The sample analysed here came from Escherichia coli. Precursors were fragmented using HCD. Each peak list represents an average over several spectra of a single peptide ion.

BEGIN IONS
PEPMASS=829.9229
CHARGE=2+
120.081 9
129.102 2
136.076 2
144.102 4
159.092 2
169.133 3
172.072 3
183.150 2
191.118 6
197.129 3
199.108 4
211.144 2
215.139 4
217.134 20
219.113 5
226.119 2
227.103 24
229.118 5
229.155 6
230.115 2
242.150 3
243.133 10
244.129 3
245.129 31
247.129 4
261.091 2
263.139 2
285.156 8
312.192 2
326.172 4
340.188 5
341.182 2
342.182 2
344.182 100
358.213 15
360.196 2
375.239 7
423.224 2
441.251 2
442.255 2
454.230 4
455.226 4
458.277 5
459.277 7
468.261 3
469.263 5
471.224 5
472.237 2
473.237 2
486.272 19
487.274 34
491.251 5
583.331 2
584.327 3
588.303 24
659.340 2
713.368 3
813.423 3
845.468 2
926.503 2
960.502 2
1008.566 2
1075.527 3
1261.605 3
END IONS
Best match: NGLLWDN(deam)SLNVDGIK, probability 80%; else NGLLWDNSLN(deam)VDGIK, probability 5%
Source protein: D-alanyl-D-alanine carboxypeptidase DacA (dacA, P0AEB2) | Location: 228-242
What each peak is, taking the likeliest candidate: 285.156 [b3]; 172.072 [b2]; 1075.527 [y10]; 1261.605 [y11]; 960.502 [y9]; 472.237 [y9-NH3(2+)]; 845.468 [y8]; 129.102 [y1-H2O]; 159.092 [imm W]